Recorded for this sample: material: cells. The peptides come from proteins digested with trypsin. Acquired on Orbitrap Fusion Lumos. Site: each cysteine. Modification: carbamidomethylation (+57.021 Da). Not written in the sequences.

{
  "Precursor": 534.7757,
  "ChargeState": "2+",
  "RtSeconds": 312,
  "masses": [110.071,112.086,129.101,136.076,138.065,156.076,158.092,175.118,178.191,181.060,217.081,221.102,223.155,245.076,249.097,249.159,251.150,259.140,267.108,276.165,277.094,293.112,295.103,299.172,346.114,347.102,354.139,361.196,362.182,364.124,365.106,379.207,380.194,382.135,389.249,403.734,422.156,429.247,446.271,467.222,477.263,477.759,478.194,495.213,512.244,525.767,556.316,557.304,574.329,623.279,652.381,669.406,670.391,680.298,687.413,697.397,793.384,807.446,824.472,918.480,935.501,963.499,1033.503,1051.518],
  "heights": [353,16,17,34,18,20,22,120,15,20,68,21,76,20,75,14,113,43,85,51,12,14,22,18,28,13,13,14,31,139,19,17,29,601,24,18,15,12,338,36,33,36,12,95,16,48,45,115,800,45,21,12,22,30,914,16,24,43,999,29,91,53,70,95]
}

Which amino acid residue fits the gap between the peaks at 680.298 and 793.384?
Taking the difference yields 113.086, in agreement with leucine or isoleucine (L/I), residue mass 113.084.

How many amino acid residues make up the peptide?
The peptide is 9 residues long.

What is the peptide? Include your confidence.
DEHLQGLTR
Posterior probability: 0.99
Other candidates: none close

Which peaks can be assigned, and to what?
110.071 = imm. H; 112.086 = imm. R-NH3; 158.092 = y1-NH3; 175.118 = y1; 217.081 = a2; 223.155 = int. HL-CO; 245.076 = b2; 249.097 = int. EH-H2O; 251.150 = int. HL; 259.140 = y2-NH3; 267.108 = int. EH; 276.165 = y2; 299.172 = int. LQG; 354.139 = a3; 362.182 = int. EHL-H2O; 364.124 = b3-H2O; 379.207 = int. HLQ; 380.194 = int. EHL; 382.135 = b3; 389.249 = y3; 403.734 = y7-H2O++; 429.247 = y4-NH3; 446.271 = y4; 477.263 = y8++; 525.767 = precursor-H2O++; 556.316 = y5-H2O; 557.304 = y5-NH3; 574.329 = y5; 623.279 = b5; 669.406 = y6-H2O; 670.391 = y6-NH3; 680.298 = b6; 687.413 = y6; 793.384 = b7; 807.446 = y7-NH3; 824.472 = y7; 935.501 = y8-H2O

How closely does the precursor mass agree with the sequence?
From the calculated m/z, 534.7753, an error of +0.8 ppm follows.

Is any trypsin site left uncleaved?
No missed sites.